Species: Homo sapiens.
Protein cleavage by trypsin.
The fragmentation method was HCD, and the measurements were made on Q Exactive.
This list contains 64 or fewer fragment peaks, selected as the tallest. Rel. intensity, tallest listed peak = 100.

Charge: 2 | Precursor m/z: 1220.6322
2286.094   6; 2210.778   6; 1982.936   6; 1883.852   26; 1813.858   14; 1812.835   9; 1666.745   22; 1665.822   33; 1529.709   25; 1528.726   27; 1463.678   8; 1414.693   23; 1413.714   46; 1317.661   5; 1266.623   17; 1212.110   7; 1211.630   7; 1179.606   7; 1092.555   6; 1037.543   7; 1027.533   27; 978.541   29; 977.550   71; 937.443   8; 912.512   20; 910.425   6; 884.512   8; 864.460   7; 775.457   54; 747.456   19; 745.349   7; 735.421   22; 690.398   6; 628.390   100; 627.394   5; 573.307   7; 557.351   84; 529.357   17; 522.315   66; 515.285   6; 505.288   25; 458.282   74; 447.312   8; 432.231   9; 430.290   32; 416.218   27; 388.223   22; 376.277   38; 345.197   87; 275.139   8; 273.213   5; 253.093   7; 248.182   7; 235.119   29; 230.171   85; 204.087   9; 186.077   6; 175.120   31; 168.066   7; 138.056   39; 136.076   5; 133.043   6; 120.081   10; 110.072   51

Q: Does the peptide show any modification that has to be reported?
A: Yes, specifically a TMT 6/10/11-plex tag on the N-terminus.

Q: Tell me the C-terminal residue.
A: R (arginine).

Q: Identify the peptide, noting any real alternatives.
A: (tmt)-DLVAFHDFSSDLENVPHLR [high]

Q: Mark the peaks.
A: 110.072 (immonium H); 120.081 (immonium F); 175.120 (y1); 230.171 (intact tag); 235.119 (internal PH); 253.093 (internal HD); 345.197 (b1); 430.290 (a2); 458.282 (b2); 505.288 (y4-NH3); 522.315 (y4); 529.357 (a3); 557.351 (b3); 628.390 (b4); 735.421 (y6); 747.456 (a5); 775.457 (b5); 864.460 (y7); 884.512 (a6); 910.425 (b14 2+); 912.512 (b6); 977.550 (y8); 1027.533 (b7); 1179.606 (y10); 1211.630 (p-H2O 2+); 1212.110 (p-NH3 2+); 1266.623 (y11); 1413.714 (y12); 1463.678 (b11); 1528.726 (y13); 1665.822 (y14); 1812.835 (y15); 1982.936 (y17)

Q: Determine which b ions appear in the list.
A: b1, b2, b3, b4, b5, b6, b7, b11 and b14.

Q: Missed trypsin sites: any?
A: No.

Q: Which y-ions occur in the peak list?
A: y1, y4, y6, y7, y8, y10, y11, y12, y13, y14, y15 and y17.